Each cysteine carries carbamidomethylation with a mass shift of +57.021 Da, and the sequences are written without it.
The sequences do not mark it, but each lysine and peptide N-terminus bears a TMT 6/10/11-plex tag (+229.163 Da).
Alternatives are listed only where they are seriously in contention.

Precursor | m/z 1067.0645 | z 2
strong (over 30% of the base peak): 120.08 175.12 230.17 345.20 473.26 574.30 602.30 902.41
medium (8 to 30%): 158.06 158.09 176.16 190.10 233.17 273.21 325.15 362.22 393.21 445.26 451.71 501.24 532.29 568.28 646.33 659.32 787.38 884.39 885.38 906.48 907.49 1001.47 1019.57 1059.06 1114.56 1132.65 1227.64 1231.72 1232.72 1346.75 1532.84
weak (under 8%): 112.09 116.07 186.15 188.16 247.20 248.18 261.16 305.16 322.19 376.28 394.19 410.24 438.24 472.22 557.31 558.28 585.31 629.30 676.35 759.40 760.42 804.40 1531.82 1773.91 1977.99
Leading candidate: DQEGQDVLLFID(-18.01)NIFR
Probability correct: 90%
Next best: none in contention
Precursor error: +1.8 ppm | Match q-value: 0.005 | From protein: ATP synthase F(1) complex catalytic subunit beta, mitochondrial (Atp5f1b, P56480) | Residues: 295-310 | Organism: Mus musculus
Assigned peaks: y1+ 175.12; y2+ 322.19; y5+ 646.33; y7+ 906.48; y8+ 1019.57; y9+ 1132.65; y10+ 1231.72; y11+ 1346.75; y13+ 1531.82; b1+ 345.20; b2+ 473.26; b3+ 602.30; b4+ 659.32; b5+ 787.38; b6+ 902.41; b7+ 1001.47; b8+ 1114.56; b9+ 1227.64; y1-NH3+ 158.09; y2-NH3+ 305.16; y4-NH3+ 532.29; y5-NH3+ 629.30; b6-H2O+ 884.39; b6-NH3+ 885.38; a2+ 445.26; a3+ 574.30; internal LF-CO 233.17; internal LF 261.16; internal ID(-18.01)N 325.15; internal ID(-18.01)NI 438.24; internal FID(-18.01)N 472.22; immonium R-NH3 112.09; immonium F 120.08; whole tag 230.17; y7+ 13C 907.49; y10+ 13C 1232.72

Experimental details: Sample source (organism): Mus musculus. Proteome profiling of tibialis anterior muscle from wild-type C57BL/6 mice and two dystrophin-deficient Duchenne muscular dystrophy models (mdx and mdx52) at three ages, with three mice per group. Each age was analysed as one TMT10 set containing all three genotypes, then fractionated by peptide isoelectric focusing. The enzyme used for digestion was trypsin. Instrument: Q Exactive; fragmentation: HCD.